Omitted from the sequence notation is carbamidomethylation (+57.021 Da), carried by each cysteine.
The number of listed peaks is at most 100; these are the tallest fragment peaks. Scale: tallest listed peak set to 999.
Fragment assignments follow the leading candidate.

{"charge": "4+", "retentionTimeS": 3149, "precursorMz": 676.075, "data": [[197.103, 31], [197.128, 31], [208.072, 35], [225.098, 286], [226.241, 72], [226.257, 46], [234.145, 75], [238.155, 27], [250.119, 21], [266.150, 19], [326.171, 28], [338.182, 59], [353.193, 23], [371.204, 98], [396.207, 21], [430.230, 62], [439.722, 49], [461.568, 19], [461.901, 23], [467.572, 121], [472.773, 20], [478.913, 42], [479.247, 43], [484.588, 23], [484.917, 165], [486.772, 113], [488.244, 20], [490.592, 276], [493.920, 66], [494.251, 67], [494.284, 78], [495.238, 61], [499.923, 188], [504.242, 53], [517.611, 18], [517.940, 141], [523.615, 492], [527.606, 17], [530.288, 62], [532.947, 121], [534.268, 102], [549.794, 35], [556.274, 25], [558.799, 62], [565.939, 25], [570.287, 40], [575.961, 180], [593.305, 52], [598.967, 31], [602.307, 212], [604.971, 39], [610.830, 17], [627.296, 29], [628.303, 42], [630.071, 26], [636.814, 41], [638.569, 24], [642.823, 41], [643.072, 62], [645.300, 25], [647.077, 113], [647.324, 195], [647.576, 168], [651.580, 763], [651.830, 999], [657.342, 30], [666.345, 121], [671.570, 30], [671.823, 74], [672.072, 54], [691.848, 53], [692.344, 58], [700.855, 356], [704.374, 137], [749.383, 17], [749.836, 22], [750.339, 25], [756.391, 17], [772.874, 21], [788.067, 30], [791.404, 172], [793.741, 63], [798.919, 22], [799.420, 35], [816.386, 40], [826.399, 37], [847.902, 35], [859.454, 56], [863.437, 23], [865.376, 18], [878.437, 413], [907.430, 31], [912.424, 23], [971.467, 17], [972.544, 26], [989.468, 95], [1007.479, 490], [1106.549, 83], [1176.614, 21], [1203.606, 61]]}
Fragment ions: 234.15 y2 +SK | 371.20 y3 +H | 534.27 y4 +Y | 704.37 y6 +GL | 791.40 y7 +S | 396.21 y7++ | 878.44 y8 +S | 439.72 y8++ | 1007.48 y9 +E | 504.24 y9++ | 1106.55 y10 +V | 865.38 y16++ | 826.40 y23+++ | 225.10 b2 +SH | 338.18 b3 +L | 494.28 b4 +R | 859.45 b8 | 430.23 b8++ | 972.54 b9 +I | 486.77 b9++ | 530.29 b10++ +S | 558.80 b11++ +G | 666.35 b13++ +SQ | 749.84 b14++ +S[Phospho] | 847.90 b16++ +PV | 912.42 b17++ +E | 353.19 y3-H2O | 989.47 y9-H2O | 495.24 y9-H2O++ | 636.81 y12-H3PO4++ | 772.87 y15-H3PO4++ | 816.39 y16-H3PO4++ | 549.79 b11-H2O++ | 593.31 b12-H2O++ | 657.34 b13-H2O++ | 700.86 b14-H3PO4++ | 749.38 b15-H3PO4++ | 798.92 b16-H3PO4++ | 863.44 b17-H3PO4++ | 197.10 a2 | 651.58 precursor-H3PO4++++ | 671.57 precursor-H2O++++ | 671.82 precursor-NH3++++ | 197.13 internal PV | 326.17 internal PVE | 651.83 precursor-H3PO4++++ isotope | 672.07 precursor-NH3++++ isotope | 750.34 b14++ isotope | 799.42 b16-H3PO4++ isotope
Assignment: SHLRPPGNISGSQS[Phospho]PVESSGLYHSK - tentative or SHLRPPGNISGS[Phospho]QSPVESSGLYHSK - tentative
Too few site-determining ions to place the modification firmly.
Precursor neutral mass: 2700.271 Da

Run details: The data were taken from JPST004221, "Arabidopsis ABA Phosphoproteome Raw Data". The specimen is from Arabidopsis thaliana. The sample: strain: Col-0; genotype: wild type; material: shoot; treatment: abscisic acid (ABA); dose: 50 µM; time: 90 min; extract: phosphopeptide enrichment (HAMMOC). Digestion was done with trypsin. The measurements used Q Exactive as the mass spectrometer and HCD for fragmentation.